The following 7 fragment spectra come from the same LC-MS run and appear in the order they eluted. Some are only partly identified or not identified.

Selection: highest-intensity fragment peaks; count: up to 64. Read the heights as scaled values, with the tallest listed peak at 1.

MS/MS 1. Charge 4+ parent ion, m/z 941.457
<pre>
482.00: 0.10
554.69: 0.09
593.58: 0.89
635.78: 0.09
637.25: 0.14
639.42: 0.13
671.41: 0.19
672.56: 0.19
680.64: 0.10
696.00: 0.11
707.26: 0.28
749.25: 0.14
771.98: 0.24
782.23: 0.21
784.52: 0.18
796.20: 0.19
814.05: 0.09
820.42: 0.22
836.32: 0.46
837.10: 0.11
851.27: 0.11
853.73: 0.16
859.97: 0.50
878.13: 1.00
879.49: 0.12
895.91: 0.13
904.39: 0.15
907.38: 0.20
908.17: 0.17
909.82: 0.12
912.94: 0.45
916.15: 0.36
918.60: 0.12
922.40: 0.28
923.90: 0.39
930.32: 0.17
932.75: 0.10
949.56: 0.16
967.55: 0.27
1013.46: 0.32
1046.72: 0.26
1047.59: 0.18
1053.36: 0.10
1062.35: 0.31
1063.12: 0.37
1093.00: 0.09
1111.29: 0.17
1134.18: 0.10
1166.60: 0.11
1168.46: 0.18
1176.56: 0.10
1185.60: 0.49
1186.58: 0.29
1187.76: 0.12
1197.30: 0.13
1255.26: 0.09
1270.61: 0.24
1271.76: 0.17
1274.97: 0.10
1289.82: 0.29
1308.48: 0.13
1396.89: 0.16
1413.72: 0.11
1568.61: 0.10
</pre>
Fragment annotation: 593.58 -> y11++, 749.25 -> y7, 820.42 -> y15++, 878.13 -> y8, 1046.72 -> y20++, 1062.35 -> b19++, 1111.29 -> y21++, 1168.46 -> y11-NH3 or b21++, 1185.60 -> y11, 1186.58 -> y11 iso1, 1270.61 -> b10, 1271.76 -> b10 iso1
Top hit: (tmt)-LGLGIDEDEVAAEEPNAAVPDEIPPLEGDEDASR isolated at M+1 [25%]; else (tmt)-LGLGIDEDEVAAEEPN(deam)AAVPDEIPPLEGDEDASR [15%]
Either deamidation, or the instrument picked a heavier isotope.
Measured neutral mass: 3761.799 Da (M+1 peak)

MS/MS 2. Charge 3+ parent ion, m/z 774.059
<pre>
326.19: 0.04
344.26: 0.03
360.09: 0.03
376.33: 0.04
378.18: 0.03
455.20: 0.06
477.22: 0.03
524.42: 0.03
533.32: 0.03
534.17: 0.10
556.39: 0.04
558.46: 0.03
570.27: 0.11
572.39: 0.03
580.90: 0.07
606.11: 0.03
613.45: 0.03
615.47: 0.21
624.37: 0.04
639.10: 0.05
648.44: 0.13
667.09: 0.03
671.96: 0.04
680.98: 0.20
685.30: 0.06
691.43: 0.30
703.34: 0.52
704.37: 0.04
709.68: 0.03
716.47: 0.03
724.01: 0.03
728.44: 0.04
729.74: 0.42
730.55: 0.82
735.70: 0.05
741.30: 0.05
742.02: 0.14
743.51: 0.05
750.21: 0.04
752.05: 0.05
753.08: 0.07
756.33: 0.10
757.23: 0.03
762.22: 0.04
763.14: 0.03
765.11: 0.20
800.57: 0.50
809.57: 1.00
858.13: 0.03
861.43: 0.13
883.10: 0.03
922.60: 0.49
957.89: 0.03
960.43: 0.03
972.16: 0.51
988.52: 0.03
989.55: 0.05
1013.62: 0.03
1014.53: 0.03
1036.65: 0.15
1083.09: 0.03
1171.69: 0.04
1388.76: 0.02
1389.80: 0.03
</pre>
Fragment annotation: 344.26 -> b1, 360.09 -> y3-H2O, 378.18 -> y3, 477.22 -> y4, 524.42 -> b7++, 534.17 -> b13-H2O+++, 556.39 -> b3, 615.47 -> b9-H2O++ or b15+++, 624.37 -> b9++, 648.44 -> b16+++, 680.98 -> b10++, 685.30 -> y6-H2O, 691.43 -> b17+++, 703.34 -> y6, 704.37 -> y6 iso1, 730.55 -> b11++, 756.33 -> y14++ or y7-H2O, 765.11 -> b12-H2O++, 800.57 -> b13-H2O++, 809.57 -> b5 or b13++, 858.13 -> b14++, 861.43 -> y8, 883.10 -> y16++, 922.60 -> b15++, 960.43 -> y9, 972.16 -> b16++, 1036.65 -> b17++
Top hit: (tmt)-NPDRPTHLSLVSAPEVEDD [99%]
Modifications: a TMT 6/10/11-plex tag on the N-terminus | Explained intensity: 75% | Protein: ATP-dependent RNA helicase DHX8 (DHX8, Q14562) | Measured neutral mass: 2319.155 Da

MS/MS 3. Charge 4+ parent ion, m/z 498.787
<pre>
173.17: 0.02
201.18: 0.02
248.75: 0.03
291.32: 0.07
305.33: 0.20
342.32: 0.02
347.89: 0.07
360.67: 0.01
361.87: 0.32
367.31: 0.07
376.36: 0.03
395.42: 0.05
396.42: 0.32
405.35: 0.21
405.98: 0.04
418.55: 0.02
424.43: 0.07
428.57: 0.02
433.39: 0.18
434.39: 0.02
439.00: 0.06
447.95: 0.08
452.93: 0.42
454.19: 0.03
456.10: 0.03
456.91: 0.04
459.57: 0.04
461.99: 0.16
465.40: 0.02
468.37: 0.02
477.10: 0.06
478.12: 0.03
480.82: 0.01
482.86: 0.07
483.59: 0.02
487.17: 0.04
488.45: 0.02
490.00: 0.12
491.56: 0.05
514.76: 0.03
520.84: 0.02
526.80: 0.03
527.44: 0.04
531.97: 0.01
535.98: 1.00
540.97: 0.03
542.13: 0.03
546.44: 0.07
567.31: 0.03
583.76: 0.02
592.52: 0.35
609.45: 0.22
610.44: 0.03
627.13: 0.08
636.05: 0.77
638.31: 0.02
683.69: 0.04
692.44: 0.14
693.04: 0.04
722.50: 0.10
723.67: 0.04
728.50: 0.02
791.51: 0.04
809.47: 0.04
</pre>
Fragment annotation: 305.33 -> b3++, 361.87 -> b4++, 367.31 -> b1, 376.36 -> y1, 405.35 -> b5++, 433.39 -> y2, 434.39 -> y2 iso1, 461.99 -> b6++ or y11+++, 468.37 -> a2, 535.98 -> y8++, 540.97 -> b8++, 546.44 -> y3, 592.52 -> y9++, 609.45 -> b3, 610.44 -> b3 iso1, 636.05 -> y10++, 692.44 -> y11++, 722.50 -> b4, 723.67 -> b4 iso1, 791.51 -> b5-H2O
Top hit: (tmt)-HELLSLASS(fo)NHLGK(tmt) [80%]; else (tmt)-HELLSLAS(fo)SNHLGK(tmt) [10%]
Same sequence; the site is what is uncertain.
Protein: Eukaryotic translation initiation factor 3 subunit H (EIF3H, O15372) | Measured neutral mass: 1991.119 Da

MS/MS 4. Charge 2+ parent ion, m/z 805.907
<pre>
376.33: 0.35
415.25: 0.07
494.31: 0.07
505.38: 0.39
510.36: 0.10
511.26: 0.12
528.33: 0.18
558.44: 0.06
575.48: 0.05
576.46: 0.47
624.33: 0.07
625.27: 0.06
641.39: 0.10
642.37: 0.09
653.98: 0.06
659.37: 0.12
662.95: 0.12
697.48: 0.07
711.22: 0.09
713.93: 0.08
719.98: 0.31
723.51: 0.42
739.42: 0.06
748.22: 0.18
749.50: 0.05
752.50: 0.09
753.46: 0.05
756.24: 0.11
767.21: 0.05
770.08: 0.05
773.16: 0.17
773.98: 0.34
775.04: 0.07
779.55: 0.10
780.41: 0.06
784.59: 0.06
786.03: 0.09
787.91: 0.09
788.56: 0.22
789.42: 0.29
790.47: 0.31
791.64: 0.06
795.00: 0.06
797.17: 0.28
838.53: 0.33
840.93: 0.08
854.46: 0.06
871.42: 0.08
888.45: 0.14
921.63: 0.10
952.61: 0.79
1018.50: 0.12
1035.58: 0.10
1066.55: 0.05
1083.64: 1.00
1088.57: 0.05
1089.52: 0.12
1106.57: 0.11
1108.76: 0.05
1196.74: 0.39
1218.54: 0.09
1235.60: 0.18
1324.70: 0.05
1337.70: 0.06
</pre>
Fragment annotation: 376.33 -> y1, 415.25 -> b4, 505.38 -> y2, 510.36 -> b5-H2O, 511.26 -> b5-NH3, 528.33 -> b5, 558.44 -> y3-H2O, 576.46 -> y3, 641.39 -> b6-H2O, 653.98 -> y9-H2O++, 659.37 -> b6, 662.95 -> y9++, 719.98 -> y10++, 723.51 -> y4, 797.17 -> precursor-H2O++, 838.53 -> y5, 871.42 -> b8-NH3, 888.45 -> b8, 952.61 -> y6, 1018.50 -> b9-NH3, 1035.58 -> b9, 1066.55 -> y7-NH3, 1083.64 -> y7, 1088.57 -> b10-H2O, 1089.52 -> b10-NH3, 1106.57 -> b10, 1196.74 -> y8, 1218.54 -> b11-NH3, 1235.60 -> b11, 1324.70 -> y9
Top hit: TANQLMNDFAEK(tmt) [99%]
Modifications: a TMT 6/10/11-plex tag on K12 | Explained intensity: 66% | Protein: DNA repair protein RAD50 (RAD50, Q92878) | Measured neutral mass: 1609.799 Da

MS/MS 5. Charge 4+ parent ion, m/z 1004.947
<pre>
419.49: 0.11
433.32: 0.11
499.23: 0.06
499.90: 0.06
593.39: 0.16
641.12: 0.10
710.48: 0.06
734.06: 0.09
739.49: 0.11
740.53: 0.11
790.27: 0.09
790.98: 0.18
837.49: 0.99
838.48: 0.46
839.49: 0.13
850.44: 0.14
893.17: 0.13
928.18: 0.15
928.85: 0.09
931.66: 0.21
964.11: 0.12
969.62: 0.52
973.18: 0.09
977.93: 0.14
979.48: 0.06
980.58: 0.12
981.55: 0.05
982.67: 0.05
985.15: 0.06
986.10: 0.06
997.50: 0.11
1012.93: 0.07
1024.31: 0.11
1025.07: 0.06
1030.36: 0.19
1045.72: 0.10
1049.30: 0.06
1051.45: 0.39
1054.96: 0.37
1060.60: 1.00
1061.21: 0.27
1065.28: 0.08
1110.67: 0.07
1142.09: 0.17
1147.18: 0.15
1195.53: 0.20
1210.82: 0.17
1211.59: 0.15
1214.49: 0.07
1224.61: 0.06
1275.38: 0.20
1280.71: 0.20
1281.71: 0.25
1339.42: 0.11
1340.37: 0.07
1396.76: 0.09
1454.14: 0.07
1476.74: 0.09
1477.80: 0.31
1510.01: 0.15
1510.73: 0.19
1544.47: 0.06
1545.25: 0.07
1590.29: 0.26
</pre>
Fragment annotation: 419.49 -> y5++, 433.32 -> y2, 499.23 -> y6++, 593.39 -> y3, 710.48 -> b15+++, 734.06 -> b10++, 740.53 -> y4, 790.27 -> b11++, 837.49 -> y5, 838.48 -> y5 iso1, 928.18 -> b13++, 979.48 -> y6-H2O, 985.15 -> b14++, 997.50 -> y6, 1024.31 -> y14++, 1051.45 -> a7, 1060.60 -> b23+++, 1110.67 -> y7, 1210.82 -> b17++, 1224.61 -> y8, 1275.38 -> y18++, 1339.42 -> y9, 1340.37 -> y9 iso1, 1510.01 -> b22++
Top hit: (tmt)-SSSQWHHNC(cam)LIC(cam)DNC(cam)YQQQDNLC(cam)PFC(cam)GK(tmt) isolated at M+2 [30%]; else (tmt)-SSSQWHHN(deam)C(cam)LIC(cam)DNC(cam)YQQQDNLC(cam)PFC(cam)GK(tmt) isolated at M+1 [30%]; else (tmt)-SSSQWHHNC(cam)LIC(cam)DN(deam)C(cam)YQQQDNLC(cam)PFC(cam)GK(tmt) isolated at M+1 [20%]; else (tmt)-SSSQ(deam)WHHNC(cam)LIC(cam)DNC(cam)YQQQDNLC(cam)PFC(cam)GK(tmt) isolated at M+1 [5%]
Either deamidation, or the instrument picked a heavier isotope.
Protein: Histone-lysine N-methyltransferase 2C (KMT2C, Q8NEZ4) | Measured neutral mass: 4015.759 Da (M+2 peak)

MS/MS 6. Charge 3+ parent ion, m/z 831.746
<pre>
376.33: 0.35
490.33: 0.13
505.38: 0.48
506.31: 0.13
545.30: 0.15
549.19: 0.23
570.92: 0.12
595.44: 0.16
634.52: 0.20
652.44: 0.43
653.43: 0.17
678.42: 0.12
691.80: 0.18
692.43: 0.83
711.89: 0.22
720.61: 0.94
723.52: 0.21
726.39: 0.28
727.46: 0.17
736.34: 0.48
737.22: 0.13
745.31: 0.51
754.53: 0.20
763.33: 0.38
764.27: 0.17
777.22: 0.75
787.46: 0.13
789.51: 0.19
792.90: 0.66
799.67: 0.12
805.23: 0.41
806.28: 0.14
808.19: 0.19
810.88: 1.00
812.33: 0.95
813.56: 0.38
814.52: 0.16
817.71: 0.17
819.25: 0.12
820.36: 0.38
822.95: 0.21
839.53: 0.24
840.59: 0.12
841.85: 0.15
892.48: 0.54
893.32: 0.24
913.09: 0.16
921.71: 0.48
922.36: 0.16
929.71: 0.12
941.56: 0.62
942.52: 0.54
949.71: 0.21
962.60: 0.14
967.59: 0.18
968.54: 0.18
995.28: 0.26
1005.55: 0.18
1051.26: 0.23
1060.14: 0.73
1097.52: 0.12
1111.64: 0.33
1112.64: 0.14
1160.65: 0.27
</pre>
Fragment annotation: 376.33 -> y1, 505.38 -> y2, 506.31 -> y2 iso1, 595.44 -> b3, 652.44 -> y3, 653.43 -> y3 iso1, 691.80 -> b10++, 720.61 -> b11++, 726.39 -> b4, 727.46 -> b4 iso1, 763.33 -> y11++, 777.22 -> b12++, 812.33 -> y4, 839.53 -> b5, 840.59 -> b5 iso1, 921.71 -> b14++, 941.56 -> y5, 995.28 -> b15++, 1097.52 -> b7, 1111.64 -> y7, 1112.64 -> y7 iso1
Top hit: (tmt)-HDIMIQ(deam)ENGNGLEC(cam)FEK(tmt) [35%]; else (tmt)-HDIMIQENGN(deam)GLEC(cam)FEK(tmt) [30%]; else (tmt)-HDIMIQEN(deam)GNGLEC(cam)FEK(tmt) [25%]
Same sequence; the site is what is uncertain.
Protein: Amidophosphoribosyltransferase (PPAT, Q06203) | Measured neutral mass: 2492.216 Da

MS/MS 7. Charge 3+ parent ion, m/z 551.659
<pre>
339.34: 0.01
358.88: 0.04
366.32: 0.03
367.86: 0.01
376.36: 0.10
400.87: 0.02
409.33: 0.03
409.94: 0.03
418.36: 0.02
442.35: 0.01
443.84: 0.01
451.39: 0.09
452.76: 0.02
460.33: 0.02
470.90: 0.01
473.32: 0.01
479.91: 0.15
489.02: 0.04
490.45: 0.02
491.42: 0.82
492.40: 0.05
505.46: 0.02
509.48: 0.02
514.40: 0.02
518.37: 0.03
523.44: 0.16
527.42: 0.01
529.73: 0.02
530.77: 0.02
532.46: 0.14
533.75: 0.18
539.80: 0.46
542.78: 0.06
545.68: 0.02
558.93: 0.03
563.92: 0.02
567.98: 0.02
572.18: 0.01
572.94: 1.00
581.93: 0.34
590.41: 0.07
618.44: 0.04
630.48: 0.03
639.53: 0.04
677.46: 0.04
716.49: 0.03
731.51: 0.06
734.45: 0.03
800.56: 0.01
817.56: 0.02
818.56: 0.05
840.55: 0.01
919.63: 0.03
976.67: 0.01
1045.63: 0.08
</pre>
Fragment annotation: 376.36 -> y1, 418.36 -> y6++, 451.39 -> b6-H2O++, 452.76 -> y7-H2O++, 479.91 -> b7-H2O++, 489.02 -> b7++, 490.45 -> b2, 491.42 -> y2, 492.40 -> y2 iso1, 518.37 -> y8++, 523.44 -> b8-H2O++, 532.46 -> b8++, 572.94 -> b9-H2O++, 581.93 -> b9++, 618.44 -> b3, 677.46 -> y4, 716.49 -> y5-H2O, 731.51 -> b4, 734.45 -> y5, 818.56 -> b5, 919.63 -> b6, 1045.63 -> b8-H2O
Top hit: (tmt)-FLQLSTGSVDK(tmt) [99%]
Modifications: a TMT 6/10/11-plex tag on the N-terminus and a TMT 6/10/11-plex tag on K11 | Explained intensity: 72% | Protein: CCR4-NOT transcription complex subunit 4 (CNOT4, O95628) | Measured neutral mass: 1651.955 Da

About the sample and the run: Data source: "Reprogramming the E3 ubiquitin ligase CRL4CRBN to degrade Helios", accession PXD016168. Species of origin: Homo sapiens. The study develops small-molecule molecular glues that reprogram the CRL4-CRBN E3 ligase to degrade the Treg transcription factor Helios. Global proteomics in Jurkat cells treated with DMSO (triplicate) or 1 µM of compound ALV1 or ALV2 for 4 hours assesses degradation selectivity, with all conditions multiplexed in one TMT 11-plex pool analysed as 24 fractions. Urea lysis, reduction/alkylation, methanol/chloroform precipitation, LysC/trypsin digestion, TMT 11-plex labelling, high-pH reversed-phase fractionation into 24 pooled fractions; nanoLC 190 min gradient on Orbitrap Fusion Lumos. Sample details: run type: fraction series; strain: Jurkat; material: cells; health: T-cell acute lymphoblastic leukemia cell line; time: 4 hours; tmt channels: vehicle (DMSO) x3, ALV1 1 µM, ALV2 1 µM; fraction: 24. The protein sample was treated with trypsin for digestion. The instrument in this experiment was Orbitrap Fusion Lumos; ions were fragmented by CID. Fragment m/z values are accurate only to about 0.5.